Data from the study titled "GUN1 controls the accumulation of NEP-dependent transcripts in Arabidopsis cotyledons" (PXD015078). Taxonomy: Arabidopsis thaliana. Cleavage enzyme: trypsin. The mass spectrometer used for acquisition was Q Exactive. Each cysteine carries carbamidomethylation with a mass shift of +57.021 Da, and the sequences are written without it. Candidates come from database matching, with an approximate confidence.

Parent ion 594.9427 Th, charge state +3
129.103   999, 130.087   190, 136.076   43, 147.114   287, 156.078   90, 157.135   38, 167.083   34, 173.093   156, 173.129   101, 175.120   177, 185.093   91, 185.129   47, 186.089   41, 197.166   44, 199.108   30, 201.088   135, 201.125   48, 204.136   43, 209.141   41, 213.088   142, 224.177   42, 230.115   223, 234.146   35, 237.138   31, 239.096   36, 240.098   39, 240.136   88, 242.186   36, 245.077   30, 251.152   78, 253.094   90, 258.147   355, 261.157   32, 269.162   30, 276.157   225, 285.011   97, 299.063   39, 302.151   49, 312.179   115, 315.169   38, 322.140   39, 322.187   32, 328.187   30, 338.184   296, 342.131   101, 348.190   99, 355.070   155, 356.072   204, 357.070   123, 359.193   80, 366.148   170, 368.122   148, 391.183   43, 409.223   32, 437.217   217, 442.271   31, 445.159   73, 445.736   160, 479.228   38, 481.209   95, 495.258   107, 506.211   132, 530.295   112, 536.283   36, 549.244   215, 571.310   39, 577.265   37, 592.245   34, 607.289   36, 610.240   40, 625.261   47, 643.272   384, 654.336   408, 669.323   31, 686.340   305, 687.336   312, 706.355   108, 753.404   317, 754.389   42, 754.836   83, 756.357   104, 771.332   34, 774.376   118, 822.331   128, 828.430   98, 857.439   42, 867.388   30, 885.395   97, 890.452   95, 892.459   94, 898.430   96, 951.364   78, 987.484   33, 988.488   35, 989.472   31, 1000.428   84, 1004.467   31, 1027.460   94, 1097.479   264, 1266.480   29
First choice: KLAEEDPDEIHDDEK, 99%
Mods: none
Precursor error: +6.0 ppm
Bonds covered: 12 of 14
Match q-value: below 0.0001
Measured neutral mass: 1781.806 Da
Matched peaks: y1 +K at 147.114; y2 +E at 276.157; y3 +D at 391.183; y4 +D at 506.211; y5 +H at 643.272; y5^2 at 322.140; y6 +I at 756.357; y7 +E at 885.395; y8 +D at 1000.428; y9 +P at 1097.479; y9^2 at 549.244; y13^2 at 771.332; b2 +KL at 242.186; b4 +AE at 442.271; b5 +E at 571.310; b6 +D at 686.340; b8 +PD at 898.430; b9 +E at 1027.460; y1-18 at 129.103; y1-17 at 130.087; y2-18 at 258.147; y5-18 at 625.261; y7-18 at 867.388; b2-18 at 224.177; b6-17 at 669.323; int(EDP) at 342.131; int(HDD) at 368.122; int(AEED) at 445.159; int(IHDD) at 481.209